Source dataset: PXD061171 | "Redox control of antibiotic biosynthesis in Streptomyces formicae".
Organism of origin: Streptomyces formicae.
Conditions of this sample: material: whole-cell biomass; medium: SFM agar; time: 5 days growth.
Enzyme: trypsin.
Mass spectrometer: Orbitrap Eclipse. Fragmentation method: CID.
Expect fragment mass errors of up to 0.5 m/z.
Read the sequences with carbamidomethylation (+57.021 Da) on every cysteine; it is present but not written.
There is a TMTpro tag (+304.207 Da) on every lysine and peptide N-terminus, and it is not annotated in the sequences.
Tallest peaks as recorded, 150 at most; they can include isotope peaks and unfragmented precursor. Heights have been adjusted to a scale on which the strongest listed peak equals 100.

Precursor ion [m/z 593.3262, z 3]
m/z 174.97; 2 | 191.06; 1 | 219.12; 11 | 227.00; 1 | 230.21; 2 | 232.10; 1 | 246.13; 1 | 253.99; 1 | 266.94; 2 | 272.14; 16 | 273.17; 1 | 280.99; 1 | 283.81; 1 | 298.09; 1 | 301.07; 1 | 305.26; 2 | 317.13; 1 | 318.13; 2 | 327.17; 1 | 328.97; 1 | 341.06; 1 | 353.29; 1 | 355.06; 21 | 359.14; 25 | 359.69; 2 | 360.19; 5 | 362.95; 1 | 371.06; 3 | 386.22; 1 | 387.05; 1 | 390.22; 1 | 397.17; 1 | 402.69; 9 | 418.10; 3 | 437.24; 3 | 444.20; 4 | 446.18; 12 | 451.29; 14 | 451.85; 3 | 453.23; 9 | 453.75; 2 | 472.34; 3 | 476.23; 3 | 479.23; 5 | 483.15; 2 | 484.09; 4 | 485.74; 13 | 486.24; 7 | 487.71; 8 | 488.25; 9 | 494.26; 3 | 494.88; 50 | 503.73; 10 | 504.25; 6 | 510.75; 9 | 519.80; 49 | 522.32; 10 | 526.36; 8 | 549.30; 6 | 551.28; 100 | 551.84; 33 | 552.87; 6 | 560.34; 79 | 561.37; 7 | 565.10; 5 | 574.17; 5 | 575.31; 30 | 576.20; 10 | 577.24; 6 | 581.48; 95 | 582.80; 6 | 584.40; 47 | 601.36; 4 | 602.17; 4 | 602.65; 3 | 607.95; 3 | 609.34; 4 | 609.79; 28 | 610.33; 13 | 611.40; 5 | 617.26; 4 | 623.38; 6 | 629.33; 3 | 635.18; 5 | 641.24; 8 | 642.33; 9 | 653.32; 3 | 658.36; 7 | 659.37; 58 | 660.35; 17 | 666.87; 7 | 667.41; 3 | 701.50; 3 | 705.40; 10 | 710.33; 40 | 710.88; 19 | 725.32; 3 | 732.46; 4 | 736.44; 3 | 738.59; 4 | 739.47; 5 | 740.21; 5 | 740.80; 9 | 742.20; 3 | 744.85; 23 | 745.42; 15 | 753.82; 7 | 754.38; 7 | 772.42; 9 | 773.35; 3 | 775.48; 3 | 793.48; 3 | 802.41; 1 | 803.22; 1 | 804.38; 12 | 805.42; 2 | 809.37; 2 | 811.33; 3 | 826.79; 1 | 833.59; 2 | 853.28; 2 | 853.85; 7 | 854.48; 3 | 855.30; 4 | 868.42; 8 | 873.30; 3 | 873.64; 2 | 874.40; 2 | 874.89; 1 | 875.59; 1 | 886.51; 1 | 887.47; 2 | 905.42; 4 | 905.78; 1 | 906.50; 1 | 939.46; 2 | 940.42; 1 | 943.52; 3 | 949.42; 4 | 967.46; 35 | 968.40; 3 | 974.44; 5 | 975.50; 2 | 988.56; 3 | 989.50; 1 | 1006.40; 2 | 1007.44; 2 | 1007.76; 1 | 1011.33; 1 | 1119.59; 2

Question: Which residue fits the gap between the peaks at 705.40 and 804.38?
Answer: The step is 98.98; valine (V) has residue mass 99.07 and matches it.

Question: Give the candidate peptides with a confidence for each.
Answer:
1. GDDLVTTLVNSSPR | 99%

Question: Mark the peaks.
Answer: 272.14 = y2, 359.14 = y3, 402.69 = b5 2+, 437.24 = y8 2+, 446.18 = y4, 453.23 = b6 2+, 488.25 = y9 2+, 494.88 = b7-H2O 2+, 503.73 = b7 2+, 551.28 = b8-H2O 2+, 560.34 = y5 or b8 2+, 609.79 = b9 2+, 642.33 = y6-NH3 or y12-H2O 2+, 659.37 = y6, 660.35 = y6 isotope, 666.87 = b10 2+, 705.40 = b4, 710.33 = b11 2+, 744.85 = b12-H2O 2+, 772.42 = y7, 773.35 = y7 isotope, 804.38 = b5, 805.42 = b5 isotope, 905.42 = b6, 974.44 = y9, 975.50 = y9 isotope

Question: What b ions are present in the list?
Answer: b4, b5, b6, b7, b9, b10 and b11.

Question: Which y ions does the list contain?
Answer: y2, y3, y4, y6, y7, y8 and y9.